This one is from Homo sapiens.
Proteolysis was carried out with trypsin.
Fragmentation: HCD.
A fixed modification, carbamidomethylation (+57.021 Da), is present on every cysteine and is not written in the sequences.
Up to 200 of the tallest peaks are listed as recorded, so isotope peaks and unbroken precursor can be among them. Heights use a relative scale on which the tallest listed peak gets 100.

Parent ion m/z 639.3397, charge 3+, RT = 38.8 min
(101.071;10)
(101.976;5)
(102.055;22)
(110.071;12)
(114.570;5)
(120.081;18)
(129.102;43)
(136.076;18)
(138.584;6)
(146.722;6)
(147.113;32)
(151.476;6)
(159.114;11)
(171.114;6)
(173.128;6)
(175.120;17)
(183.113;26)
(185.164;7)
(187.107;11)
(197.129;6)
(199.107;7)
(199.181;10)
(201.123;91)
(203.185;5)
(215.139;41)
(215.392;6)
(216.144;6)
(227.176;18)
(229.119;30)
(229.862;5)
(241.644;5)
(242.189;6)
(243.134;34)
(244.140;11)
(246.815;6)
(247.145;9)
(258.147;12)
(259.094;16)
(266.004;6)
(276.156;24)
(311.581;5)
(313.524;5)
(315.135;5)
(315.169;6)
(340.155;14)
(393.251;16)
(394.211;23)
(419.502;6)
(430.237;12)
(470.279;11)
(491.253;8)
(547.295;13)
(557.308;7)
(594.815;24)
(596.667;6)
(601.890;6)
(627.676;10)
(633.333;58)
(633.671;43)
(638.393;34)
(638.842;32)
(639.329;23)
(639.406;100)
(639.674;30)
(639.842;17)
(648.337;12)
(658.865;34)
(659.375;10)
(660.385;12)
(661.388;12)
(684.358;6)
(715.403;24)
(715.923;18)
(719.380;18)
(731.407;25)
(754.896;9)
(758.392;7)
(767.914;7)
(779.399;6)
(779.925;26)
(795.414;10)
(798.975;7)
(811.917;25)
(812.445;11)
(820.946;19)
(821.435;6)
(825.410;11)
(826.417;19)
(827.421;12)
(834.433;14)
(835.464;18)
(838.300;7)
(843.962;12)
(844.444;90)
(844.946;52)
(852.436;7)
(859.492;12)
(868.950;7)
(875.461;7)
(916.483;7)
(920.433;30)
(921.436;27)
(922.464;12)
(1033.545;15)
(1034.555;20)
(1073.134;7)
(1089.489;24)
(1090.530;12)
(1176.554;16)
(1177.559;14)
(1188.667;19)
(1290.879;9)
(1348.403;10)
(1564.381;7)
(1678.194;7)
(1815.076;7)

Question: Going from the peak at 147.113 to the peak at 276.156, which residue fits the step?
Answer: Gap of 129.043 observed, consistent with residue mass 129.043 for glutamate (E).

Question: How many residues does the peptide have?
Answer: Length: 16 residues.

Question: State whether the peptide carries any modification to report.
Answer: None.

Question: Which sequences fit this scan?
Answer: EVEELKSELQAIRDEK
Confidence: 99%

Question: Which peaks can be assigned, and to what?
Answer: {"101.071": "Q immonium", "102.055": "a1+", "129.102": "y1-H2O+", "138.584": "y2++", "147.113": "y1+", "201.123": "a2+", "229.119": "b2+", "258.147": "y2-H2O+", "276.156": "y2+", "340.155": "b3-H2O+", "430.237": "y7++", "594.815": "y10++", "633.333": "p-H2O+++", "633.671": "p-H2O+++ isotope", "658.865": "y11++", "715.403": "y12++", "731.407": "y6+", "754.896": "b13-NH3++", "779.925": "y13++", "811.917": "b14-H2O++", "844.444": "y14++", "844.946": "y14++ isotope"}

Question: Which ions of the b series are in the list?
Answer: b2.

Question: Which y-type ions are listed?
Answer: y1, y2, y6, y7, y10, y11, y12, y13 and y14.

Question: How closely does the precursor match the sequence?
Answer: Using the theoretical m/z of 639.3372, one obtains an error of +3.9 ppm.